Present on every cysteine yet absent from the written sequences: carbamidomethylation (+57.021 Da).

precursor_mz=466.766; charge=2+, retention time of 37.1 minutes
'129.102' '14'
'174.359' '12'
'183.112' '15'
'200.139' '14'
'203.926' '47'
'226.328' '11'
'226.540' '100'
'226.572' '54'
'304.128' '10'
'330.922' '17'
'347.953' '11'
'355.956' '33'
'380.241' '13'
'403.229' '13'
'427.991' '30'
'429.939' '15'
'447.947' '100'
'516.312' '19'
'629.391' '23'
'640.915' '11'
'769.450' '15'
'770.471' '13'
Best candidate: VGM[Oxidation]LLVER (prob. 0.90)
Mods: oxidation on M3 | Molecular formula: C40H73N11O12S | Theoretical neutral mass: 931.5161 Da | Bond coverage: 3 of 7 | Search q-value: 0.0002 | Protein: D-3-phosphoglycerate dehydrogenase (SAMN02745226_00813, A0A1M7SE84) | Location: 289-296 | Protein's organism: Fervidobacterium gondwanense | Observed mass: 931.517 Da
Annotation: 129.102 -> a_2, 304.128 -> b_3, 403.229 -> y_3, 516.312 -> y_4, 629.391 -> y_5

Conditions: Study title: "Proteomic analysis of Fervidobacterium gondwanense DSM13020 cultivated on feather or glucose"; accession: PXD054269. The origin of the sample is Fervidobacterium gondwanense DSM 13020. Experimental condition: strain: DSM 13020; genome: CP126501. The proteins were cleaved with trypsin. Acquired on Orbitrap Exploris 480.